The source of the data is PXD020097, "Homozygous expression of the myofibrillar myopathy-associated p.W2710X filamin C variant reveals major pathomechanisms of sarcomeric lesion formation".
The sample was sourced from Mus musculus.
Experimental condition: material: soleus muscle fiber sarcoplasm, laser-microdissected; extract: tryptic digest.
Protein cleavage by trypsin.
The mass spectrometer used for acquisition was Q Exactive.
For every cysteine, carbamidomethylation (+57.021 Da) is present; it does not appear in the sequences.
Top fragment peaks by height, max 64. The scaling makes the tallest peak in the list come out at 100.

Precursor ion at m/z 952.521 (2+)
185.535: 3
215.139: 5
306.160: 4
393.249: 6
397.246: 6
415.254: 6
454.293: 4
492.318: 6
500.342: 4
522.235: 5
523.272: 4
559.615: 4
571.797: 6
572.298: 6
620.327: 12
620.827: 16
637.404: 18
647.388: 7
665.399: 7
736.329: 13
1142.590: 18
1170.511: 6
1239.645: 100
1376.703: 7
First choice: LTVTLHPPPTETTLRPM [90%]
Mods: none | Theoretical neutral mass: 1903.0237 Da | Share of listed intensity explained: 80% | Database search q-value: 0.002 | Source protein: Titin (Ttn, A2ASS6) | Measured neutral mass: 1903.027 Da | Specificity: one end was not made by the enzyme
Marked peaks: 1239.645 y11; 1142.590 y10; 637.404 a6; 620.827 y11++ isotope; 620.327 y11++; 647.388 b6-H2O; 1376.703 y12; 665.399 b6; 572.298 y10++ isotope; 571.797 y10++; 397.246 b4-H2O; 415.254 b4; 215.139 b2; 523.272 y9++